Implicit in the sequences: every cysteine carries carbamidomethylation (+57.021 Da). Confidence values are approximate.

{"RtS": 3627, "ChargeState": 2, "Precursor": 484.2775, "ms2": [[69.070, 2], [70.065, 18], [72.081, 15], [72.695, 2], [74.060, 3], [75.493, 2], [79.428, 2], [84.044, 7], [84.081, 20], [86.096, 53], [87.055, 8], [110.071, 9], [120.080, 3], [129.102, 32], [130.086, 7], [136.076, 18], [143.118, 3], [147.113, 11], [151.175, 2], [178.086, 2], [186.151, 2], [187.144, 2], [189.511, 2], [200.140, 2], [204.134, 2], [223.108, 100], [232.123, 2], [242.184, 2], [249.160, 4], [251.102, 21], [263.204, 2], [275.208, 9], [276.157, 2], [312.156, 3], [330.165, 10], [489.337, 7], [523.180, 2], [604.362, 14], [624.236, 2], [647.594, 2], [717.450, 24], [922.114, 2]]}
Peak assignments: 223.11 a2, 86.10 L/I immonium, 129.10 y1-H2O, 717.45 y6, 251.10 b2, 84.08 K-NH3 immonium, 136.08 Y immonium, 604.36 y5, 147.11 y1, 330.17 internal IDT, 275.21 y2, 489.34 y4, 130.09 y1-NH3, 312.16 internal IDT-H2O, 74.06 T immonium, 242.18 internal LK
Interpretation: SYIDTLKK (prob. 98%)
Mods: none
Precursor error: +1.9 ppm
Explained intensity: 77%
Source protein: tRNA-specific 2-thiouridylase MnmA (mnmA, O25893)
Protein positions: 196-203
Taxon: Helicobacter pylori
Measured neutral mass: 966.540 Da

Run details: Conditions of this sample: organism: Helicobacter pylori. The protein sample was treated with trypsin for digestion.